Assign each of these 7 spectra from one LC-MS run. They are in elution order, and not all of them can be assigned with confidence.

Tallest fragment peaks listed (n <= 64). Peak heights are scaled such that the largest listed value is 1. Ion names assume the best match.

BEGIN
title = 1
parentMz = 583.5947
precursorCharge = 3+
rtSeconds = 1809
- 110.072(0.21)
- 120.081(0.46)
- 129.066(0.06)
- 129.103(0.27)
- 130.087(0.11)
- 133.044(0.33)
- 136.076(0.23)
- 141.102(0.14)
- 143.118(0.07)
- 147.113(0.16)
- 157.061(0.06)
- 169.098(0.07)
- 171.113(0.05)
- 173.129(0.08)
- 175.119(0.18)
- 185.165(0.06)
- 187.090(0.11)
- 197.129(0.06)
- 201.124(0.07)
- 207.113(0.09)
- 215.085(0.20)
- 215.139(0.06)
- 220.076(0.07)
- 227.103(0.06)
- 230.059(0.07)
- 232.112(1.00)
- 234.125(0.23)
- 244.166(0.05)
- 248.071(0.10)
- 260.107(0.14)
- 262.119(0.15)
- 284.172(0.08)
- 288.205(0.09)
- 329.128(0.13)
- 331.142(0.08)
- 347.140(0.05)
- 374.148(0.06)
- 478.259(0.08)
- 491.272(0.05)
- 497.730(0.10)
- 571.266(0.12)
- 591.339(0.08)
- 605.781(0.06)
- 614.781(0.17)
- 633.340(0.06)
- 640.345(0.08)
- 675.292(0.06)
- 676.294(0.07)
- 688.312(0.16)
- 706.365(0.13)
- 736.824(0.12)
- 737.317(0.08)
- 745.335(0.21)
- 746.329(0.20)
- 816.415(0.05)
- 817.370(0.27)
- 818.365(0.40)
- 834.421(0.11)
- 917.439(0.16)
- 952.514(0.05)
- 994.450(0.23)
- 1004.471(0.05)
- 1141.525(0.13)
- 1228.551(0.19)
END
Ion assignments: 147.113 -> y1, 284.172 -> y2, 478.259 -> y3, 591.339 -> y4, 706.365 -> y5, 834.421 -> y6, 994.450 -> y7, 497.730 -> y7²⁺, 1141.525 -> y8, 571.266 -> y8²⁺, 1228.551 -> y9, 614.781 -> y9²⁺, 688.312 -> y10²⁺, 745.335 -> y11²⁺, 260.107 -> b2, 374.148 -> b3, 129.103 -> y1-H2O, 130.087 -> y1-NH3, 816.415 -> y6-H2O, 605.781 -> y9-H2O²⁺, 736.824 -> y11-NH3²⁺, 737.317 -> b6-H2O, 133.044 -> a1, 232.112 -> a2, 234.125 -> int. NF-CO, 262.119 -> int. NF, 110.072 -> H immonium, 120.081 -> F immonium
Top candidate: C[+57.0215]VNFSFC[+57.0215]QDLH[+57.0215]HK
How sure: fairly confident
Monoisotopic mass: 1747.7559 Da | Mass error: +3.6 ppm | Intensity explained: 58% | Protein match: Insulin receptor (INSR, P06213) | Protein positions: 280-292

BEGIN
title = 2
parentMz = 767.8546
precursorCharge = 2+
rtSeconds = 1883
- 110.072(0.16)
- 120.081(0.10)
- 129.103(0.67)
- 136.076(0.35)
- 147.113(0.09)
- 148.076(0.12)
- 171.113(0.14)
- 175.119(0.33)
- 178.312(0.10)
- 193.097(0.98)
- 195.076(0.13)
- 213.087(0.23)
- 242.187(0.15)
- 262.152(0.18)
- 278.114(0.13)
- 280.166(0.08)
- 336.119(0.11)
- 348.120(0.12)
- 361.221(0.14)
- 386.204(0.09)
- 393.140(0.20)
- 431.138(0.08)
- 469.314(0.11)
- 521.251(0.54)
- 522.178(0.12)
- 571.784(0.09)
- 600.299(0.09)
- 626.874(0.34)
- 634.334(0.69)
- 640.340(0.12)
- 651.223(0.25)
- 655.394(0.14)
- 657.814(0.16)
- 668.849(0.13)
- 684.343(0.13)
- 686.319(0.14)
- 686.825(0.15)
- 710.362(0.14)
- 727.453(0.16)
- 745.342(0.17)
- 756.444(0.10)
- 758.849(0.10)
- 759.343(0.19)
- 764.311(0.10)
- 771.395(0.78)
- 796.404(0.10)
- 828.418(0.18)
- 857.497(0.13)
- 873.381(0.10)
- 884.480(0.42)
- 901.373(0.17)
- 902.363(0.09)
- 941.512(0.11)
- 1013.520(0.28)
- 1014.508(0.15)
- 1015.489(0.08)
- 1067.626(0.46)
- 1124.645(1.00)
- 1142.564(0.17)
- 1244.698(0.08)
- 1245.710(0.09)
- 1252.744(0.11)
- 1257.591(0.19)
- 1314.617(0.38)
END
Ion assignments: 175.119 -> y1, 262.152 -> y2, 361.221 -> y3, 521.251 -> y4, 634.334 -> y5, 771.395 -> y6, 386.204 -> y6²⁺, 884.480 -> y7, 1013.520 -> y8, 1142.564 -> y9, 571.784 -> y9²⁺, 1257.591 -> y10, 1314.617 -> y11, 657.814 -> y11²⁺, 278.114 -> b2, 393.140 -> b3, 522.178 -> b4, 651.223 -> b5, 764.311 -> b6, 901.373 -> b7, 193.097 -> a1, 873.381 -> a7, 758.849 -> parent-H2O²⁺, 759.343 -> parent-NH3²⁺, 110.072 -> H immonium, 136.076 -> Y immonium
Top candidate: [+57.0215]-YGDEELHLC[+57.0215]VSR
How sure: fairly confident
Monoisotopic mass: 1533.6882 Da | Mass error: +4.2 ppm | Intensity explained: 52% | Protein match: Insulin receptor (INSR, P06213) | Protein positions: 891-902

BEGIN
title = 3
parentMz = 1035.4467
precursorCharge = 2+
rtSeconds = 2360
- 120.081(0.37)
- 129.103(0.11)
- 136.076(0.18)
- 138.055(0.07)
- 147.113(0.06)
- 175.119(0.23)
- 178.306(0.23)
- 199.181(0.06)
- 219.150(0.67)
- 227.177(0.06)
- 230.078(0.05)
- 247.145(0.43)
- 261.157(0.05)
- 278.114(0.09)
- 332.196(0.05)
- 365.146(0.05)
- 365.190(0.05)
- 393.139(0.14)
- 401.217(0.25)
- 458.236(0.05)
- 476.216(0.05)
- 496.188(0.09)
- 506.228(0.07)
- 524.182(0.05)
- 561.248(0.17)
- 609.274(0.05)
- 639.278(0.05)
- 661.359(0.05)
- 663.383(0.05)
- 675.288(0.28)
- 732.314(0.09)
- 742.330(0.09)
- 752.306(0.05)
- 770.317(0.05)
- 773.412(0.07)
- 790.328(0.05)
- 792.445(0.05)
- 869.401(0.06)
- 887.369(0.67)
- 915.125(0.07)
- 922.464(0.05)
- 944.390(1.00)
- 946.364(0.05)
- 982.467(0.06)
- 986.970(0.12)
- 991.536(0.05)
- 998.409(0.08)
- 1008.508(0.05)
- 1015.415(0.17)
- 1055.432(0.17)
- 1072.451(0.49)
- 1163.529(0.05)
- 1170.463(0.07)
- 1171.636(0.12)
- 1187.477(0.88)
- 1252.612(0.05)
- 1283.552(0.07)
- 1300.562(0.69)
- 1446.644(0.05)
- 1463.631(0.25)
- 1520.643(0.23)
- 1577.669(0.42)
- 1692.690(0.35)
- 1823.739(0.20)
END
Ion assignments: 175.119 -> y1, 401.217 -> y3, 561.248 -> y4, 675.288 -> y5, 944.390 -> y7, 1072.451 -> y8, 1187.477 -> y9, 1300.562 -> y10, 1463.631 -> y11, 732.314 -> y11²⁺, 1520.643 -> y12, 1577.669 -> y13, 1692.690 -> y14, 1823.739 -> y15, 247.145 -> b2, 770.317 -> b7, 1055.432 -> y8-NH3, 1170.463 -> y9-NH3, 1283.552 -> y10-NH3, 752.306 -> b7-H2O, 219.150 -> a2, 742.330 -> a7, 230.078 -> int. DGG, 278.114 -> int. GGY, 393.139 -> int. DGGY, 120.081 -> F immonium, 136.076 -> Y immonium
Top candidate: FVMDGGYLDQPD[+57.0215]NC[+57.0215]PER
How sure: tentative
Other contenders: FVMDGGYLD[+57.0215]QPDNC[+57.0215]PER (doubtful)
The site of the modification is ambiguous.

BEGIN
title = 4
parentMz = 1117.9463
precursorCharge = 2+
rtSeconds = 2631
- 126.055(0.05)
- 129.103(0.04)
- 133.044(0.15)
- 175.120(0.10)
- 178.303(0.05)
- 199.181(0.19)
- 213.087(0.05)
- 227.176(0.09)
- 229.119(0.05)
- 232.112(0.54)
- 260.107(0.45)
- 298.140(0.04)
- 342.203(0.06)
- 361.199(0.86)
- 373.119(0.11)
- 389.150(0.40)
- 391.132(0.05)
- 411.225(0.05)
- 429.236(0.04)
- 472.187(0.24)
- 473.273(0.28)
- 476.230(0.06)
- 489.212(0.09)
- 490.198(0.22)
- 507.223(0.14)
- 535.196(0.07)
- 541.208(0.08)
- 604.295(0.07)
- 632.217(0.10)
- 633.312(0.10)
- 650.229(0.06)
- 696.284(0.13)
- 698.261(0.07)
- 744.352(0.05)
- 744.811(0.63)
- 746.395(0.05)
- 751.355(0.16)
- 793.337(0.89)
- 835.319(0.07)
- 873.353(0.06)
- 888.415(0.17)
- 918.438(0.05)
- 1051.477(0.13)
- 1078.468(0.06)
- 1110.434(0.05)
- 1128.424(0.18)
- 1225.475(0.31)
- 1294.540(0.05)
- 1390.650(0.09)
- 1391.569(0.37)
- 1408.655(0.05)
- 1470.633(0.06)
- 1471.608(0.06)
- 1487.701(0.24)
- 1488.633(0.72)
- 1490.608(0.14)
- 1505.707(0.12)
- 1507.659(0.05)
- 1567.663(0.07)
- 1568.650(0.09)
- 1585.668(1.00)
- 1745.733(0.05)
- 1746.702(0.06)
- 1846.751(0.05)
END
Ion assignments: 175.120 -> y1, 361.199 -> y2, 476.230 -> y3, 751.355 -> y5, 888.415 -> y6, 1051.477 -> y7, 1391.569 -> y9, 696.284 -> y9²⁺, 744.811 -> y10²⁺, 1585.668 -> y11, 793.337 -> y11²⁺, 873.353 -> y12²⁺, 1846.751 -> y13, 260.107 -> b2, 389.150 -> b3, 490.198 -> b4, 650.229 -> b5, 1567.663 -> y11-H2O, 1568.650 -> y11-NH3, 472.187 -> b4-H2O, 632.217 -> b5-H2O, 133.044 -> a1, 232.112 -> a2, 229.119 -> int. VE, 373.119 -> int. ETC[+57.0215]-H2O, 391.132 -> int. ETC[+57.0215], 535.196 -> int. PPPY[+79.9663], 698.261 -> int. PPPY[+79.9663]Y, 835.319 -> int. PPPY[+79.9663]YH
Top candidate: C[+57.0215]VETC[+57.0215]PPPY[+79.9663]YHFQDWR
How sure: confident
Monoisotopic mass: 2233.8751 Da | Mass error: +1.3 ppm | Intensity explained: 66% | Protein match: Insulin receptor (INSR, P06213) | Protein positions: 264-279

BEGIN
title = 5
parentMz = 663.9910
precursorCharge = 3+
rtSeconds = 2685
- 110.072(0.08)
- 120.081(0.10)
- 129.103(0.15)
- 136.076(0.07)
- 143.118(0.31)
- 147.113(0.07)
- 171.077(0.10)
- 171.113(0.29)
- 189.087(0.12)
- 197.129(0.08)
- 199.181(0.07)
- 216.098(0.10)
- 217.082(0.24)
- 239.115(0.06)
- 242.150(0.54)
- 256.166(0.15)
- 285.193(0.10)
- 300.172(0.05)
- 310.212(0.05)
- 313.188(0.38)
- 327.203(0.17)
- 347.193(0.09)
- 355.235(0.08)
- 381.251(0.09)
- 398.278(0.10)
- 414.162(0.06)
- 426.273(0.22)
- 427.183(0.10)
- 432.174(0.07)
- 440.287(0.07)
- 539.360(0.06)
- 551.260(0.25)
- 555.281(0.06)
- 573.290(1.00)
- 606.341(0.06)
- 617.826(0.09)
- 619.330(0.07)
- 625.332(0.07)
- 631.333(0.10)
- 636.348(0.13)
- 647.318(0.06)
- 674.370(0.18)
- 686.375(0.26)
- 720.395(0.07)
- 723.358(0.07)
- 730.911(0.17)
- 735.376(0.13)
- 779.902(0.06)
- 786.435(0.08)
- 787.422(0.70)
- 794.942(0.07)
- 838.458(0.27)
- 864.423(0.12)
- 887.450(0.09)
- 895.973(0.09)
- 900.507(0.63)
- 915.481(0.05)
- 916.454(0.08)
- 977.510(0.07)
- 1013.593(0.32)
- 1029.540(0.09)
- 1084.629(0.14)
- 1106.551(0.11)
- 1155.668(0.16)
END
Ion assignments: 147.113 -> y1, 723.358 -> y11²⁺, 779.902 -> y12²⁺, 887.450 -> y14²⁺, 217.082 -> b2, 432.174 -> b4, 786.435 -> b7, 915.481 -> b8, 129.103 -> y1-H2O, 606.341 -> y5-H3PO4, 735.376 -> y6-H3PO4, 864.423 -> y7-H3PO4, 977.510 -> y8-H3PO4, 1106.551 -> y9-H3PO4, 617.826 -> y10-H3PO4²⁺, 674.370 -> y11-H3PO4²⁺, 730.911 -> y12-H3PO4²⁺, 794.942 -> y13-H3PO4²⁺, 838.458 -> y14-H3PO4²⁺, 895.973 -> y15-H3PO4²⁺, 414.162 -> b4-H2O, 189.087 -> a2, 631.333 -> parent-H3PO4³⁺, 355.235 -> int. QIL, 120.081 -> F immonium
Top candidate: TDSQILKELEES[+79.9663]SFRK
How sure: tentative
Other contenders: TDSQILKELEESS[+79.9663]FRK (tentative)
The site of the modification is ambiguous.
Protein match: Insulin receptor (INSR, P06213) | Protein positions: 715-730

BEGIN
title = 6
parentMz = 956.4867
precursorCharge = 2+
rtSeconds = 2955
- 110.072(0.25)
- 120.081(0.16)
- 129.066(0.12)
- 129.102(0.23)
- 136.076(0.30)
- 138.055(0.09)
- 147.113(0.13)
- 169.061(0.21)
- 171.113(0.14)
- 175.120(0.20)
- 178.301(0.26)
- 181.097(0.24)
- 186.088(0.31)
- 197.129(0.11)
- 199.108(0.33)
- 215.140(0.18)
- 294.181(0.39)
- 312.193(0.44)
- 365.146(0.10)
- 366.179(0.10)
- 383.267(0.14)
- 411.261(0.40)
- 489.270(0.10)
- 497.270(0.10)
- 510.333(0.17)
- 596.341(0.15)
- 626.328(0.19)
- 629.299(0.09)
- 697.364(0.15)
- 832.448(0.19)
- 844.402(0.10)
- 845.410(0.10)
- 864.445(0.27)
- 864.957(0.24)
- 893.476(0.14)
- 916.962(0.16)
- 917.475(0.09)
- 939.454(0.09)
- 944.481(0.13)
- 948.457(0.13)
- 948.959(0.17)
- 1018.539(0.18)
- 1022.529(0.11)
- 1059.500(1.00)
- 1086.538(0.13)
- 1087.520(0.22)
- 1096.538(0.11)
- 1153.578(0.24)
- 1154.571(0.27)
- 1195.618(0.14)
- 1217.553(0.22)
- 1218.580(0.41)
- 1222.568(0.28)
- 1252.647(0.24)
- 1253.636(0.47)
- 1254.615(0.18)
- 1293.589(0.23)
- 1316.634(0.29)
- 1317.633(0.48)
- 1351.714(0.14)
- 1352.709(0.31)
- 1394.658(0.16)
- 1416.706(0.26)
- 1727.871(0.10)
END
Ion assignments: 147.113 -> y1, 489.270 -> y4, 626.328 -> y5, 697.364 -> y6, 844.402 -> y7, 1086.538 -> y9, 1217.553 -> y10, 1316.634 -> y11, 186.088 -> b2, 497.270 -> b5, 596.341 -> b6, 129.102 -> y1-H2O, 1022.529 -> y9-CH4SO, 1351.714 -> y12-CH4SO, 169.061 -> b2-NH3, 366.179 -> b4-H2O, 110.072 -> H immonium, 845.410 -> y7 M+1
Top candidate: GQPTLVVMELM[+15.9949]AHGD[+57.0215]LK
How sure: leaning

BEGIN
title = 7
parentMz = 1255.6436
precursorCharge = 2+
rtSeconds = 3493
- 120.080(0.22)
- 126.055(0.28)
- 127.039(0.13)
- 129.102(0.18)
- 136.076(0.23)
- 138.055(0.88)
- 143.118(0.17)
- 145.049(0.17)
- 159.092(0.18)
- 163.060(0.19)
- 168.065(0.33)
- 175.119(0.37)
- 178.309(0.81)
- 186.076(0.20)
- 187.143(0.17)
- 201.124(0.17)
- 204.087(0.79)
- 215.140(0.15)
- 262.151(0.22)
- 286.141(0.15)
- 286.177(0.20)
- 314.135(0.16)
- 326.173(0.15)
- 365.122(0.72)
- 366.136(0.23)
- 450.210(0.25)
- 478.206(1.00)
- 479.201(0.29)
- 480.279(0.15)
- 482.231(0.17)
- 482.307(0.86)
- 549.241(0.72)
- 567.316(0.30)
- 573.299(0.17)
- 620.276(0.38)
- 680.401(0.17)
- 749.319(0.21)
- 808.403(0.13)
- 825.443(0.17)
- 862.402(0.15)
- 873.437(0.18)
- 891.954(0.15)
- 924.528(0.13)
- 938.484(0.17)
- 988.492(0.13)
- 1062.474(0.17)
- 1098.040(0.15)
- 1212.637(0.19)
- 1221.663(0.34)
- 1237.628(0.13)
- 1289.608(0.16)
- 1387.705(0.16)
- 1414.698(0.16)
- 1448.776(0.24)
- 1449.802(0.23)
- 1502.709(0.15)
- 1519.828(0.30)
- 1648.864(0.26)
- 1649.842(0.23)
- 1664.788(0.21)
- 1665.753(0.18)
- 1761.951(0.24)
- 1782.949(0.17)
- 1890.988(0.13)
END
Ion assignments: no assignments
Top candidate: no peptide assigned

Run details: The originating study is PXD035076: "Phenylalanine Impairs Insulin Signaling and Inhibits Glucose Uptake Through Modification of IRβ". Sample species: Homo sapiens. The study asks whether phenylalanine impairs insulin signalling by modifying the insulin receptor. FLAG-tagged insulin receptor was expressed in HepG2 cells grown without or with methyl-phenylalanine, immunoprecipitated and analysed by LC-MS/MS to detect phenylalanylation of lysine 1057/1079 of the receptor beta chain. FLAG-tagged insulin receptor expressed in HepG2 cells, anti-FLAG magnetic bead pulldown, on-bead trypsin digestion; data-dependent LC-MS/MS on Orbitrap Fusion Lumos with HCD, compared against synthetic standard peptides. The sample: strain: HepG2; material: cells; genotype: ectopic expression of FLAG-tagged insulin receptor; extract: anti-FLAG immunoprecipitation of insulin receptor, on-bead trypsin digest. The peptides result from digestion with trypsin. Instrument used: Orbitrap Fusion Lumos. Fragmentation used: HCD.